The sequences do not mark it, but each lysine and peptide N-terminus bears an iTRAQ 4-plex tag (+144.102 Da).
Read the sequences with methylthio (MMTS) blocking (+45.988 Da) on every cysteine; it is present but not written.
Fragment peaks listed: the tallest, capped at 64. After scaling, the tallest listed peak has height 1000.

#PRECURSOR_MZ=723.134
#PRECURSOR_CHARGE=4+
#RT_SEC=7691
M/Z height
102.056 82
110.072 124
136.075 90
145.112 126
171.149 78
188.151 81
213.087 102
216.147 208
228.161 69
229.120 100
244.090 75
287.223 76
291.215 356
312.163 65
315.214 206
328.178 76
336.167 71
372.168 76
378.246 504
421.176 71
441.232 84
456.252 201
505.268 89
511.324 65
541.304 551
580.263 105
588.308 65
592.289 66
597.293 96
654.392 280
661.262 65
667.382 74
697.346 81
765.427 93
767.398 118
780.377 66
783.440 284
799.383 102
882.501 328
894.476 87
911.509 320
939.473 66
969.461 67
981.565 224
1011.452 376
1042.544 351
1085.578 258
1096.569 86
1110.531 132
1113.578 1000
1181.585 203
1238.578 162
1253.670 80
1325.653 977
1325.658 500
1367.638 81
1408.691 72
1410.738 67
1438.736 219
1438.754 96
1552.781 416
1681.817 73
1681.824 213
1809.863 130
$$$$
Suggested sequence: AVPVREDMAPDLNEQVVVELYSK, 0.99
Backbone bonds with an ion: 17 of 22 | From protein: Small ribosomal subunit protein uS4 (rpsD, B5EM98) | Taxon: Acidithiobacillus ferrooxidans | Observed mass: 2888.507 Da | Order not shown by the fragments: P3-D7, P10-D11
What each peak is: immonium E (102.056); immonium Y (136.075); a1 (188.151); int(PD) (213.087); b1 (216.147); int(DL) (229.120); int(NE) (244.090); a2 (287.223); y1 (291.215); b2 (315.214); y2 (378.246); b7(2+) (456.252); y3 (541.304); int(PVRED) (597.293); y4 (654.392); y5-H2O (765.427); y5 (783.440); y6 (882.501); b7-NH3 (894.476); b7 (911.509); y7 (981.565); b8 (1042.544); a9 (1085.578); b9-NH3 (1096.569); b9 (1113.578); y19-NH3(2+) (1181.585); b11 (1325.658); b12 (1438.754); b13 (1552.781); b14 (1681.824); b15 (1809.863)

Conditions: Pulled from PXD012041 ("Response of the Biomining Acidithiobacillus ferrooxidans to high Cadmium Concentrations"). Organism of origin: Acidithiobacillus ferrooxidans ATCC 53993. Conditions of this sample: strain: ATCC 53993; material: cells; itraq mix: control (114), adapted to 100 mM CdSO4 (115), 60 min shock in 75 mM CdSO4 (116). Protein cleavage by trypsin. Source instrument: TripleTOF 5600.